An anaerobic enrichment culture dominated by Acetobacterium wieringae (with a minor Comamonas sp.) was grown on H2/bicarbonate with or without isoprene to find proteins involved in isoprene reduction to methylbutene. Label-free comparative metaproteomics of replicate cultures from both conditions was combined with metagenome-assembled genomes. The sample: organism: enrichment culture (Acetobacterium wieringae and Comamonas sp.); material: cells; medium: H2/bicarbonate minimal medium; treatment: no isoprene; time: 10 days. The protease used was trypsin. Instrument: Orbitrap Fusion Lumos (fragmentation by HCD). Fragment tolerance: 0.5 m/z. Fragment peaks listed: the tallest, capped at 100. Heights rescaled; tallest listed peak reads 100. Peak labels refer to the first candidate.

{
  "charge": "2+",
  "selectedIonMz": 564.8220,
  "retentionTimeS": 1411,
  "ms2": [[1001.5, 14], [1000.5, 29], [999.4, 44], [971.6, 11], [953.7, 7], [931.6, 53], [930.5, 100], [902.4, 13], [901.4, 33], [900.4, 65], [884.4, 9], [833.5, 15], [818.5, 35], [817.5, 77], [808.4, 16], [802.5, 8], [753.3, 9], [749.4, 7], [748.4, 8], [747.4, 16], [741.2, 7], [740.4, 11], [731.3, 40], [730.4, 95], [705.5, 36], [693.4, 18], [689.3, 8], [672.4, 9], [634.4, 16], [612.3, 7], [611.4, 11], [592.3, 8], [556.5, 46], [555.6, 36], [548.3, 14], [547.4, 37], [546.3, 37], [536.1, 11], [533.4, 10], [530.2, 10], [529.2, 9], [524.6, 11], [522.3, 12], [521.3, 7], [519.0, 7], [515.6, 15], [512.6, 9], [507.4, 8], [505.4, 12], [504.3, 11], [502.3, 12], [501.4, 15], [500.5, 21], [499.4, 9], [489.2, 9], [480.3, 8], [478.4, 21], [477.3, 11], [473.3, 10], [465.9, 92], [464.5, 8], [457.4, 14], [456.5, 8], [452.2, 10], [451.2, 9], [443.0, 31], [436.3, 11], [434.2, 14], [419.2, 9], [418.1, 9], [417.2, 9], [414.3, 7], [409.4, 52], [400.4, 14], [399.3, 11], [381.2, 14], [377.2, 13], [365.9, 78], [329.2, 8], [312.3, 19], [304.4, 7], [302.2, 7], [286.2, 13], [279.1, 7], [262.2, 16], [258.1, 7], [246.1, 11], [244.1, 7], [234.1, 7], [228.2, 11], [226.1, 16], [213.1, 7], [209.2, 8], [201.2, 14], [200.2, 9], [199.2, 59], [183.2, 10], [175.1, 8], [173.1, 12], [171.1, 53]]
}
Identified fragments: 417.2 (y3 +NRK), 504.3 (y4 +S), 730.4 (y6 +PE), 365.9 (y6^2), 817.5 (y7 +S), 409.4 (y7^2), 930.5 (y8 +L), 465.9 (y8^2), 515.6 (y9^2 +V), 199.2 (b2 +VV), 312.3 (b3 +L), 399.3 (b4 +S), 286.2 (y2-NH3), 381.2 (b4-H2O), 478.4 (b5-H2O), 808.4 (b8-H2O), 171.1 (a2), 555.6 (precursor-H2O^2), 731.3 (y6+i), 818.5 (y7+i), 931.6 (y8+i)
Peptide call: VVLSPESNRK
Conf.: firm, 98%
Elemental formula: C48H85N15O16
Precursor error: -0.4 ppm
Matched intensity: 45%
Observed mass: 1127.629 Da
Order taken from the database: P5-E6, N8-K10